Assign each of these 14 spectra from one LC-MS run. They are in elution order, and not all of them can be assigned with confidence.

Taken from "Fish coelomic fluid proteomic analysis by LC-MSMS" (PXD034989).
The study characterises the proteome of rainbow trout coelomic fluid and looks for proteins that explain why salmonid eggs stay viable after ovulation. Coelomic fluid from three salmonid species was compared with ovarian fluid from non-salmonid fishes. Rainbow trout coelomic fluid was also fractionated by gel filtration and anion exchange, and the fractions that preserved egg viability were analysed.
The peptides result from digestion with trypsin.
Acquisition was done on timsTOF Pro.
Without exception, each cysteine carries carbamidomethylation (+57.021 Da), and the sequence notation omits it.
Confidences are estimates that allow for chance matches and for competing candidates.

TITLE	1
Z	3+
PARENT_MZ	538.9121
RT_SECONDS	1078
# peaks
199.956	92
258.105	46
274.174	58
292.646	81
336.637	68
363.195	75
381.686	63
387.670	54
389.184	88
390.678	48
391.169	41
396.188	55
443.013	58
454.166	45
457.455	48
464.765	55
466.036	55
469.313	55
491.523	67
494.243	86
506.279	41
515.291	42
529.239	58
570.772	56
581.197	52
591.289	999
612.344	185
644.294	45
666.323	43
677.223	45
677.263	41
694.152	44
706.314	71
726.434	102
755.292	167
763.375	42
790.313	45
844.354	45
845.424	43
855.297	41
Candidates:
  YKQEVNM[Oxidation]DPMSTR: high
Monoisotopic mass: 1613.7178 Da | Precursor error: -2.0 ppm | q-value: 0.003 | Measured neutral mass: 1613.714 Da
Peak annotations: y3 at 363.195; b6^2+ at 381.686; y4 at 494.243; y5 at 591.289; y6 at 706.314

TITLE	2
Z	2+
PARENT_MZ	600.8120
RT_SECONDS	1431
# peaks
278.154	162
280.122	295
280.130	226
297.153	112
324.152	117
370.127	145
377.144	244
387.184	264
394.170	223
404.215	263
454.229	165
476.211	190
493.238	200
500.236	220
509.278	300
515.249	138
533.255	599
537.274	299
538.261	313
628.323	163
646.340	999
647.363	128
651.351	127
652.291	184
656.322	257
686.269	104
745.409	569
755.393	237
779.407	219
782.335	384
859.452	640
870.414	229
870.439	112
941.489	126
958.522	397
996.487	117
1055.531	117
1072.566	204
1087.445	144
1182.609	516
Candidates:
  QNVNVLEQEK: very high
Monoisotopic mass: 1199.6146 Da | Precursor error: -4.3 ppm | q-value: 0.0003 | Measured neutral mass: 1199.609 Da
Peak annotations: y3-NH3 at 387.184; y3 at 404.215; int(LEQE) at 500.236; y4-H2O at 515.249; y4 at 533.255; b5-H2O at 537.274; b5-NH3 at 538.261; y5-H2O at 628.323; y5 at 646.340; b6-NH3 at 651.351; y6 at 745.409; b7-H2O at 779.407; y7 at 859.452; y8-NH3 at 941.489; y8 at 958.522; y9-NH3 at 1055.531; y9 at 1072.566

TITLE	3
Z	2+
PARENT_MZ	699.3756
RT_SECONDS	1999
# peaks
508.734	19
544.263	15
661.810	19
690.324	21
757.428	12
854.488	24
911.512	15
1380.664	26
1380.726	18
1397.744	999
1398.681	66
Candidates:
  AGMQRPLLVCPR: low
Measured neutral mass: 1396.737 Da
Peak annotations: b5 at 544.263; y6 at 757.428; y7 at 854.488; precursor at 1397.744

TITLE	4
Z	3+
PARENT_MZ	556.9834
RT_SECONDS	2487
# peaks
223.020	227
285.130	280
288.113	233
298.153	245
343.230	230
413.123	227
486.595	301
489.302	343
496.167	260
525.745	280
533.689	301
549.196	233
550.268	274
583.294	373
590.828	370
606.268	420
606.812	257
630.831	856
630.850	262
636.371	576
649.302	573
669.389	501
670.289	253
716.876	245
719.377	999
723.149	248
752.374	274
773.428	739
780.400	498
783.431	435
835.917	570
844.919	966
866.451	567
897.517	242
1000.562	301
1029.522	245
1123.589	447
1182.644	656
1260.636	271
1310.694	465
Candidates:
  KLVEQANLHFIATGK: high
  KLVEQANIHFIATGK: very low
Leucine and isoleucine cannot be told apart here.
Monoisotopic mass: 1667.9359 Da | Precursor error: -4.5 ppm | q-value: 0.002 | Measured neutral mass: 1667.928 Da
Peak annotations, assuming the first: y5 at 489.302; b10^2+ at 590.828; y6 at 636.371; b6 at 669.389; y7 at 773.428; b7 at 783.431; y9 at 1000.562; y11-NH3 at 1182.644; y12-H2O at 1310.694

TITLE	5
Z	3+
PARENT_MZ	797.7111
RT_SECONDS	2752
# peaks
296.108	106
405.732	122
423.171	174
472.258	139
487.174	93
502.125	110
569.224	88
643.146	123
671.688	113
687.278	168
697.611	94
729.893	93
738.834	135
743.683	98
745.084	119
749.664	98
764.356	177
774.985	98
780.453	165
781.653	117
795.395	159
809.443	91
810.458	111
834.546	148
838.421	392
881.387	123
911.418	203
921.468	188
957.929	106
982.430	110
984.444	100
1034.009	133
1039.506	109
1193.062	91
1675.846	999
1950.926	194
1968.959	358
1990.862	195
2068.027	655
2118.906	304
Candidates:
  YCVEYPNCNAELVKPIHER: low
Measured neutral mass: 2390.111 Da
Peak annotations: a2 at 296.108; b3 at 423.171; b16 at 1950.926; y16 at 1968.959; y17 at 2068.027

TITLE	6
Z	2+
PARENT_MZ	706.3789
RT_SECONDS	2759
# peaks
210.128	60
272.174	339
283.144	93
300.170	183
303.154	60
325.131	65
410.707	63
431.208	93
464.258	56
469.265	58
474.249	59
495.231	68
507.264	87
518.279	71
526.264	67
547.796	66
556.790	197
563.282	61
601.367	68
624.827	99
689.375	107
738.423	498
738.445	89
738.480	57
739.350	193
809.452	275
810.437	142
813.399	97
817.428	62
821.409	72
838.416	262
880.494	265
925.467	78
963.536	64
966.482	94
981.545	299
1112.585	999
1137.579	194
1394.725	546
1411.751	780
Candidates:
  WIMTAAHNLVQK: very high
Monoisotopic mass: 1410.7442 Da | Precursor error: -0.7 ppm | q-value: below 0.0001 | Measured neutral mass: 1410.743 Da
Peak annotations: a2 at 272.174; b2 at 300.170; b3 at 431.208; int(HNLV) at 464.258; y10-H2O^2+ at 547.796; y10^2+ at 556.790; y5 at 601.367; y6 at 738.423; y7 at 809.452; y8 at 880.494; y9-H2O at 963.536; y9 at 981.545; y10 at 1112.585; b10 at 1137.579; precursor at 1411.751

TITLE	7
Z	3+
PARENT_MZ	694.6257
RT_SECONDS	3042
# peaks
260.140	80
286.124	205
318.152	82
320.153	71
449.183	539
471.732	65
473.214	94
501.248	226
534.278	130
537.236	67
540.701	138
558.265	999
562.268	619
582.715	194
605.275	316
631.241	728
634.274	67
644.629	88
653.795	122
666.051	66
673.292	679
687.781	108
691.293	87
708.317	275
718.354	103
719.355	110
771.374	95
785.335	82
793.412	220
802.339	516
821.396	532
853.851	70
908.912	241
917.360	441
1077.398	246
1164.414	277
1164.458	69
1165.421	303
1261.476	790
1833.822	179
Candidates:
  MKPGMYIPSCDEDGYYR: very high
Monoisotopic mass: 2080.8693 Da | Precursor error: -6.7 ppm | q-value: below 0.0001 | Measured neutral mass: 2080.855 Da
Peak annotations: b2 at 260.140; int(PGMY) at 449.183; y3 at 501.248; y4 at 558.265; int(PGMYI) at 562.268; y9^2+ at 582.715; y10^2+ at 631.241; y5 at 673.292; y11^2+ at 687.781; b6-NH3 at 691.293; b6 at 708.317; a7 at 793.412; y6 at 802.339; b7 at 821.396; y7 at 917.360; y8 at 1077.398; y9 at 1164.414; y9 isotope at 1165.421; y10 at 1261.476

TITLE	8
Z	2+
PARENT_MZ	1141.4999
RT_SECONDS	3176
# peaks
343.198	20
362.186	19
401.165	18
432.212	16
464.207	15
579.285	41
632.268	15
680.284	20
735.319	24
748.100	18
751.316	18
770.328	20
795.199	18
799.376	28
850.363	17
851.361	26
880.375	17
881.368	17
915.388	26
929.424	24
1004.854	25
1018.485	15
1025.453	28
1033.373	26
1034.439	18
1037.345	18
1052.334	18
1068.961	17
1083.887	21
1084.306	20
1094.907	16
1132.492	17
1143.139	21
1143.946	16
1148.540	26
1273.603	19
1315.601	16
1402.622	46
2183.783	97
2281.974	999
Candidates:
  FSQETSAESSGGSVEGYFAGER: high
Monoisotopic mass: 2280.9771 Da | Precursor error: +3.6 ppm | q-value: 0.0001 | Measured neutral mass: 2280.985 Da
Peak annotations: y4 at 432.212; y5 at 579.285; b6 at 680.284; b7 at 751.316; y7 at 799.376; b8 at 880.375; precursor-H2O^2+ at 1132.492; y13 at 1315.601; y14 at 1402.622; precursor at 2281.974

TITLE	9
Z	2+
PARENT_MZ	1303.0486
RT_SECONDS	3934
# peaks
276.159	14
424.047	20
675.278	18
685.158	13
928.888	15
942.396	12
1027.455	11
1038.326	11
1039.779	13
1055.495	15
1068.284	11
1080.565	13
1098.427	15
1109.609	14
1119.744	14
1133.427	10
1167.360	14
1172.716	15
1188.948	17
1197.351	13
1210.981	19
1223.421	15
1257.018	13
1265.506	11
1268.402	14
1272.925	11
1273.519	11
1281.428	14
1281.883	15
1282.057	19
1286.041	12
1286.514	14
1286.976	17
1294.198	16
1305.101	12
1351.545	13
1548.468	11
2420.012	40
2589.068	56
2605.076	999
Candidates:
  GQPDNYNSVESCAEIYSNWDEK: low
Measured neutral mass: 2604.083 Da
Peak annotations: y2 at 276.159; b6 at 675.278; y21-H2O^2+ at 1265.506; b12 at 1351.545; y20 at 2420.012; precursor at 2605.076

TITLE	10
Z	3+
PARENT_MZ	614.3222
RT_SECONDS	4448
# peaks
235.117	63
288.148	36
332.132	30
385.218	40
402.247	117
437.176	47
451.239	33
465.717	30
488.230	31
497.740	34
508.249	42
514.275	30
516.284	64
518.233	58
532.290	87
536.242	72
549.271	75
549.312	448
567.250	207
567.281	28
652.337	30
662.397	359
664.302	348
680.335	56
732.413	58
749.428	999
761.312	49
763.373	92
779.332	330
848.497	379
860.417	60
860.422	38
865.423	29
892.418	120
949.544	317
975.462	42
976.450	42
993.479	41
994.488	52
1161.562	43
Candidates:
  DPHSVQDITVSLFVQR: very high
Monoisotopic mass: 1839.9479 Da | Precursor error: -1.7 ppm | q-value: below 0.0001 | Measured neutral mass: 1839.945 Da
Peak annotations: int(PH) at 235.117; b3-H2O at 332.132; y3-NH3 at 385.218; y3 at 402.247; b4 at 437.176; b9-H2O^2+ at 488.230; a5 at 508.249; b5-H2O at 518.233; y4-NH3 at 532.290; b5 at 536.242; y4 at 549.312; y5 at 662.397; b6 at 664.302; y6 at 749.428; b7-H2O at 761.312; b7 at 779.332; y7 at 848.497; b8 at 892.418; y8 at 949.544; b9-H2O at 975.462; b11-H2O at 1161.562

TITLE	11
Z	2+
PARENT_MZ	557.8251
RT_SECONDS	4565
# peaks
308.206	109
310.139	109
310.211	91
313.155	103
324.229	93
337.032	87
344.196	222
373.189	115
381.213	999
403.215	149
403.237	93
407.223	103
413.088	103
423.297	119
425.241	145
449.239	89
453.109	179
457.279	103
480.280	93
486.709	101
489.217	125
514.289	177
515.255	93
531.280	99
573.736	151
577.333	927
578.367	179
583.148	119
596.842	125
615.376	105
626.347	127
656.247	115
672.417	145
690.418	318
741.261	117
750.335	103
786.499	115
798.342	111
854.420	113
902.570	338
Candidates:
  DPVLLPVFSK: very high
Monoisotopic mass: 1113.6434 Da | Precursor error: -6.9 ppm | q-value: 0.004 | Measured neutral mass: 1113.636 Da
Peak annotations: int(PVL) at 310.211; int(LLP) at 324.229; int(PVF) at 344.196; y3 at 381.213; int(PVLL) at 423.297; b4 at 425.241; int(LPVF) at 457.279; y4 at 480.280; y5 at 577.333; y6 at 690.418; y8 at 902.570

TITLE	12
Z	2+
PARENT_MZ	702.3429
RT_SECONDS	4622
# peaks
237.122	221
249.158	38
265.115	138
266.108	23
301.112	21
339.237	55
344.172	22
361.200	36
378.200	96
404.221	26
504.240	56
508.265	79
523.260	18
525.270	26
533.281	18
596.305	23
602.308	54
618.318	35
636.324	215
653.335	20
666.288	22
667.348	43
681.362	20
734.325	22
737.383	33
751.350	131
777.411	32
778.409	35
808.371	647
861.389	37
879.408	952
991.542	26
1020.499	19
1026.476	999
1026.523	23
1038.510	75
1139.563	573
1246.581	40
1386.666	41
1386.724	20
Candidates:
  TYLFAGDQFWR: very high
Monoisotopic mass: 1402.6670 Da | Precursor error: +3.0 ppm | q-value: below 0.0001 | Measured neutral mass: 1402.671 Da
Peak annotations: a2 at 237.122; b2 at 265.115; int(GDQ) at 301.112; y2-NH3 at 344.172; y2 at 361.200; b3 at 378.200; y3 at 508.265; b4 at 525.270; b5 at 596.305; y4 at 636.324; y5-NH3 at 734.325; y5 at 751.350; y6 at 808.371; y7 at 879.408; y8 at 1026.476; y9 at 1139.563

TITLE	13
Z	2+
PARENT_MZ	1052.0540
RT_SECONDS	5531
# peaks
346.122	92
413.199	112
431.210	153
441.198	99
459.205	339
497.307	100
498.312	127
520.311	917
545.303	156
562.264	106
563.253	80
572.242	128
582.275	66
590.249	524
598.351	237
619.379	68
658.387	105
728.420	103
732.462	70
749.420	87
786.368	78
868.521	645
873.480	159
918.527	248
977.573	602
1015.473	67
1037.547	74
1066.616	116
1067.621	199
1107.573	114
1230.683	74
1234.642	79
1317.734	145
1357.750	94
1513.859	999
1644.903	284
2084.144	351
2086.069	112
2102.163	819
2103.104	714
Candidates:
  ETDIMPVTQGLGELVPLYK: very high
Monoisotopic mass: 2102.0969 Da | Precursor error: -1.7 ppm | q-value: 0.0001 | Measured neutral mass: 2102.093 Da
Peak annotations: b3 at 346.122; a4 at 431.210; b4-H2O at 441.198; b4 at 459.205; y4 at 520.311; b5-H2O at 572.242; b5 at 590.249; y5 at 619.379; y6 at 732.462; b7 at 786.368; y8 at 918.527; b9 at 1015.473; y12 at 1317.734; y14 at 1513.859; y15 at 1644.903; precursor at 2103.104

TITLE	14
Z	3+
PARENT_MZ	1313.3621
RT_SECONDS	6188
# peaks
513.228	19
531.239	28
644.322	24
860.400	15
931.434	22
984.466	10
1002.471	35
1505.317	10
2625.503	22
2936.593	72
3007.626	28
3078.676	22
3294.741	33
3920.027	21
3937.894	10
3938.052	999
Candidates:
  ETNSVISEAAPVSIIEVLTEPVLEIVPNDPLIHEDR: low
Measured neutral mass: 3937.064 Da
Peak annotations: b5-H2O at 513.228; b5 at 531.239; b6 at 644.322; b8 at 860.400; b9 at 931.434; b10-H2O at 984.466; b10 at 1002.471; y26 at 2936.593; y27 at 3007.626; y28 at 3078.676; y30 at 3294.741; precursor at 3938.052